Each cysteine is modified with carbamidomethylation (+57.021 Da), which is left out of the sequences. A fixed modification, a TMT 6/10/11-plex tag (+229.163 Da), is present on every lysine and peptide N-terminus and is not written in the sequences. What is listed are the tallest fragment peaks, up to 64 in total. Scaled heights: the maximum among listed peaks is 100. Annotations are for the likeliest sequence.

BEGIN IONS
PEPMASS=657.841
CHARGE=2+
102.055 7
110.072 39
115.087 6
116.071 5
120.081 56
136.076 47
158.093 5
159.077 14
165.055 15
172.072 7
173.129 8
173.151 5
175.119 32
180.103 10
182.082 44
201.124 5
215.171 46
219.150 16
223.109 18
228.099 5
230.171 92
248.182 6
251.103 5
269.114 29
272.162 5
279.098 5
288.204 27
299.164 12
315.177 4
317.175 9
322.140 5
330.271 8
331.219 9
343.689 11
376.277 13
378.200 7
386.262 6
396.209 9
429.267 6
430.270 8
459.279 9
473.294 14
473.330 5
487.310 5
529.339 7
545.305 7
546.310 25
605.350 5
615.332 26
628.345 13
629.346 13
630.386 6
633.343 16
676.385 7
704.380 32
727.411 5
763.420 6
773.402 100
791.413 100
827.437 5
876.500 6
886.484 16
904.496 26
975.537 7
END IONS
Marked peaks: 136.076 imm(Y), 159.077 internal-SA, 173.129 internal-SL-CO, 182.082 y1, 201.124 internal-SL, 230.171 intact tag, 251.103 y2-H2O, 269.114 y2, 272.162 internal-ASL, 322.140 y3-H2O, 331.219 b1, 459.279 b2, 546.310 b3, 605.350 a4, 615.332 b4-H2O, 633.343 b4, 676.385 a5, 704.380 b5, 763.420 a6, 773.402 b6-H2O, 791.413 b6, 876.500 a7, 886.484 b7-H2O, 904.496 b7, 975.537 b8
Candidate: TQSSASLAASY
Reliability: 99%
Calculated mass: 1313.6666 Da; Cleavages seen: 10 of 10; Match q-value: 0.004; Stretches of unproven order: none

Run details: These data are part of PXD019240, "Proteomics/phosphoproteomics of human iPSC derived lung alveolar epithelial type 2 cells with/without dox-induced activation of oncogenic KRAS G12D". The sample comes from Homo sapiens. Sample conditions: strain: iPSC line with NKX2-1 GFP and SFTPC tdTomato reporters; material: iPSC-derived alveolar epithelial type 2 cells; genotype: doxycycline-inducible KRAS G12D in AAVS1; extract: whole proteome; tmt mix: doxycycline vs vehicle. Peptides were generated by digestion with trypsin. Acquired on Q Exactive HF-X. Multiply charged fragments may be listed at their singly charged m/z, since the data were charge-deconvoluted.